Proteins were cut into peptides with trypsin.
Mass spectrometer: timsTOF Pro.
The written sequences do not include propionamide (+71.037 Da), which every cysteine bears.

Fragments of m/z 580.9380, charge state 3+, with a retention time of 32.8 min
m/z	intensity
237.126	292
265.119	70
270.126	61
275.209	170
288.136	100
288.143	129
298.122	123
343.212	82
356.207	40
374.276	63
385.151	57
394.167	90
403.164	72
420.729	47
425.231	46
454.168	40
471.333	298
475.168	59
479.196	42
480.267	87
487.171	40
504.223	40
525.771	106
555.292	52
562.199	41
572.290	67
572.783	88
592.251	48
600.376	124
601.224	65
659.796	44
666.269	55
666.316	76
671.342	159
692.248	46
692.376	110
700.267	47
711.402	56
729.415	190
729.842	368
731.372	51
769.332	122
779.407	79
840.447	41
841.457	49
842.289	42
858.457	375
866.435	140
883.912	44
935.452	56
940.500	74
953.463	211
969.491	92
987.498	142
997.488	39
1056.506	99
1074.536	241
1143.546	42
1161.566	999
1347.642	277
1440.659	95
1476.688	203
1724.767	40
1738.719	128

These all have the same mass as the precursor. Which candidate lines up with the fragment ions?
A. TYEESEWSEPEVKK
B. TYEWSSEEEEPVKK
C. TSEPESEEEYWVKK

Candidate B, TYEWSSEEEEPVKK.

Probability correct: 0.99
Ion assignments: 237.126: a2 | 265.119: b2 | 275.209: y2 | 356.207: y6-H2O^2 | 374.276: y3 | 385.151: internal EWS-H2O | 394.167: b3 | 403.164: internal EWS | 420.729: y7-H2O^2 | 471.333: y4 | 475.168: internal SEEE | 479.196: internal YEW | 572.290: y10-H2O^2 | 572.783: y10-NH3^2 | 600.376: y5 | 711.402: y6-H2O | 729.415: y6 | 729.842: y12-H2O^2 | 840.447: y7-H2O | 858.457: y7 | 969.491: y8-H2O | 987.498: y8 | 1056.506: y9-H2O | 1074.536: y9 | 1143.546: y10-H2O | 1161.566: y10 | 1347.642: y11 | 1476.688: y12